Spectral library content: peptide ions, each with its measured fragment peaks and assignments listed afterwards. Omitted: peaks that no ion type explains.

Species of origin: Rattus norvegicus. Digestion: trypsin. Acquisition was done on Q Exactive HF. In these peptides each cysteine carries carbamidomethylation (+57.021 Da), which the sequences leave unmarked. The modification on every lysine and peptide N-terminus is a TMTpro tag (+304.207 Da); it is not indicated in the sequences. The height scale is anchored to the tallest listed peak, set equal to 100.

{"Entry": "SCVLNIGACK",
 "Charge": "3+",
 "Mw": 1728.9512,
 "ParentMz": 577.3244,
 "mzs": [171.1128, 200.1393, 228.1342, 305.2145, 392.2466, 451.3199, 524.2828, 534.2666, 552.2770, 594.3234, 611.3506, 623.3506, 651.3455, 682.3877, 736.4362, 739.4092, 764.4299, 850.4774, 852.4927, 878.4719, 966.5358, 991.5562, 1031.5530, 1048.5774],
 "intensities": [3, 7, 12, 10, 9, 40, 4, 6, 52, 3, 56, 23, 100, 20, 5, 61, 50, 8, 7, 63, 4, 9, 4, 2],
 "ann": ["int(IG)", "int(LN-CO)", "int(LN)", "tag ion", "b1", "y1", "a2", "b2-H2O", "b2", "y2-NH3", "y2", "a3", "b3", "y3", "a4", "y4", "b4", "a5", "y5", "b5", "y6", "b6", "b7-NH3", "b7"]}
Match probability: 99%